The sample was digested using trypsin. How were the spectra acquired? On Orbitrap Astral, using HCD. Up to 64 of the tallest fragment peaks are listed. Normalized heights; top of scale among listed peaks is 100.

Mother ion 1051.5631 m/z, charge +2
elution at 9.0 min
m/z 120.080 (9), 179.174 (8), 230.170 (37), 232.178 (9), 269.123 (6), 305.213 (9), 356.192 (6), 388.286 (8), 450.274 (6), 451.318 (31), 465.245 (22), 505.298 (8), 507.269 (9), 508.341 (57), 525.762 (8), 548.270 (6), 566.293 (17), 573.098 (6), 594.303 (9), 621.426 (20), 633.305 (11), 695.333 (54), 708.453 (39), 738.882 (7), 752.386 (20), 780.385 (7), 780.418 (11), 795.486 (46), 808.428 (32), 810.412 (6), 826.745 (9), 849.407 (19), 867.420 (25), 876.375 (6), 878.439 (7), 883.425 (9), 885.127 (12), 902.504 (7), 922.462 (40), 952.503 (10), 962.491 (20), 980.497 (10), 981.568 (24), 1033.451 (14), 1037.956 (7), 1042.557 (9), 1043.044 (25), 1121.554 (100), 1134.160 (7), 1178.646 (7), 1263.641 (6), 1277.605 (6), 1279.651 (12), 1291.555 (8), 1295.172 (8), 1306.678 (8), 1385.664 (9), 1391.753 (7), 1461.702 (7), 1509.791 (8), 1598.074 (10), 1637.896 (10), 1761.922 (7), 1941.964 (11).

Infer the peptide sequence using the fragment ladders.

Precursor (2+) at m/z 1051.5631: neutral mass 2101.112 Da.

Stepping through the y ions from the C-terminus, beginning from water plus a proton (19.018):
y1 451.318: +432.300 = K(+304.21)
y2 508.341: +57.023 = G
y3 621.426: +113.085 = L/I
y4 708.453: +87.027 = S
y5 795.486: +87.033 = S
y6 981.568: +186.082 = W
y ion 1637.896: +656.328 = a gap (residues unknown)
Going from the last y ion to the whole peptide (MH+): 464.22 = C(+57.02) with the terminal +304.21

Reading from the N-terminal end, the b series starts at a proton (1.007):
b1 465.245: +464.238 = C(+57.02) with the terminal +304.21
b2 566.293: +101.048 = T
b3 695.333: +129.040 = E
b4 808.428: +113.095 = L/I
b5 922.462: +114.034 = N
b7 1121.554: +199.092 = possibly A + Q

These steps get as far as [TMTpro]-C[Carbamidomethyl]TELN<199.092>WSSLGK[TMTpro], leaving the gaps open. Read L as L or I.

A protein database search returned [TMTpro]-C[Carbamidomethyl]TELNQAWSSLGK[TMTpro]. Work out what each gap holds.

199.092: QA, 199.096 by calculation
Calculated mass 2101.112 Da; observed 2101.112 Da.

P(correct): 99%
Marked peaks:
* 451.318 = y1
* 508.341 = y2
* 621.426 = y3
* 708.453 = y4
* 795.486 = y5
* 981.568 = y6
* 1637.896 = y12
* 465.245 = b1
* 566.293 = b2
* 695.333 = b3
* 808.428 = b4
* 922.462 = b5
* 1121.554 = b7
* 780.418 = a4
* 1042.557 = precursor-H2O++
* 1043.044 = precursor-NH3++
* 356.192 = internal LNQ
* 305.213 = whole tag